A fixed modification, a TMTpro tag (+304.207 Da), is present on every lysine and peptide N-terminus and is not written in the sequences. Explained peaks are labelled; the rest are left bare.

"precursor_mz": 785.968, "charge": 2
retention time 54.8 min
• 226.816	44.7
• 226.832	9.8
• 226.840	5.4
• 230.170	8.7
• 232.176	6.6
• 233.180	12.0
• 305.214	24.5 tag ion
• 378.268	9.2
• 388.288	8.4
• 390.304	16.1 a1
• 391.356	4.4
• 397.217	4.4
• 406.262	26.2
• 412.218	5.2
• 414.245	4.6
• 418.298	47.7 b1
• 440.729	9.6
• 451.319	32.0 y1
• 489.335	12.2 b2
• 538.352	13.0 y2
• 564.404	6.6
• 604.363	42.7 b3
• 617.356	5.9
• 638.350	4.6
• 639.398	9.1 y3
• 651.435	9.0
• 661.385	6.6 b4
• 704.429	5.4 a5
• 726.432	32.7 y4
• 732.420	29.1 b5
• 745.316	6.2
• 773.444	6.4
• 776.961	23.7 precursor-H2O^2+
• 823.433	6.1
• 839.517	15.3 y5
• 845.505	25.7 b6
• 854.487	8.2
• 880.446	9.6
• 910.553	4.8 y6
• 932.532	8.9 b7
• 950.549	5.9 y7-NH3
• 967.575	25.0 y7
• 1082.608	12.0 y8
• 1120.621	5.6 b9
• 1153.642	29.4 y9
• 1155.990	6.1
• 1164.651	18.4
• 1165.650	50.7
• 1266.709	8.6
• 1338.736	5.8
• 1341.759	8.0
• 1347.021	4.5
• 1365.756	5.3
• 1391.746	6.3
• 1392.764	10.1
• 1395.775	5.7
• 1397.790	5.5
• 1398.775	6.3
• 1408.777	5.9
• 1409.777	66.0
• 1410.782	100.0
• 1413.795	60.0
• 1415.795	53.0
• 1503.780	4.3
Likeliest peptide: IAN[+0.9840]GAISTSK
Certainty: 99%
Mods: deamidation on N3 | Share of listed intensity explained: 40% | Cleavages seen: 9 of 9 | Species: Bdellovibrio bacteriovorus

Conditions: Cleaved with trypsin. The mass spectrometer used for acquisition was Orbitrap Fusion Lumos.